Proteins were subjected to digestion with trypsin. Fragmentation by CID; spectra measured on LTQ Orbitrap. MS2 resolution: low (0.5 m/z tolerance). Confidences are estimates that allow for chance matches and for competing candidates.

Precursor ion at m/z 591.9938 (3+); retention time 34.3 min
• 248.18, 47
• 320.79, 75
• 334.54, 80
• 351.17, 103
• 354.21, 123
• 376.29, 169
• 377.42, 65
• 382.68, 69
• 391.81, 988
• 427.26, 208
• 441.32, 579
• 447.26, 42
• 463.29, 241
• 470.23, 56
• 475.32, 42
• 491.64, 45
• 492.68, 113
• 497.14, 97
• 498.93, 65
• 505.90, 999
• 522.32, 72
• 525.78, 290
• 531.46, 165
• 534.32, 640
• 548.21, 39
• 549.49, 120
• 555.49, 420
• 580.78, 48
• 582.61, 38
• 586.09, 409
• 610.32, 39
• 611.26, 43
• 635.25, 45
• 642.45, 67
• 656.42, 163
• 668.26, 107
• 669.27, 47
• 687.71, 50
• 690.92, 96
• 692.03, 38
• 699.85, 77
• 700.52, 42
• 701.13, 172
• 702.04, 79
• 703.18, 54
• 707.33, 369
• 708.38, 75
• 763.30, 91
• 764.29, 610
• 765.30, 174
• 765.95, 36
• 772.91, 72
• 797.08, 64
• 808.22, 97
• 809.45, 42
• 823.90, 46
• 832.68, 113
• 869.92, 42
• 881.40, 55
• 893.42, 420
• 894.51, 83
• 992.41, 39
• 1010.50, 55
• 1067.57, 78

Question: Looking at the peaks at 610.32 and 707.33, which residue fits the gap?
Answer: Difference 97.01, in line with proline (P) (residue mass 97.05).

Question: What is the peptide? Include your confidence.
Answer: (tmt)-MIGHNVEGPFSK(tmt)
Estimated confidence: high

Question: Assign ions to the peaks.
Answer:
b_7 2+: 505.90
b_5 2+: 391.81
b_8 2+: 534.32
y_5: 764.29
b_6 2+: 441.32
y_6: 893.42
precursor-H2O 3+: 586.09
y_4: 707.33
y_2: 463.29
y_5 isotope: 765.30
y_1: 376.29
b_3: 531.46
b_10 2+: 656.42
y_4 2+: 354.21
b_4: 668.26
b_11-H2O 2+: 690.92
y_6 isotope: 894.51
b_8: 1067.57
b_11 2+: 699.85
y_4 isotope: 708.38
b_6: 881.40
b_7: 1010.50
b_4 isotope: 669.27
y_6 2+: 447.26
y_3: 610.32

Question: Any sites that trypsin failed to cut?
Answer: No, none.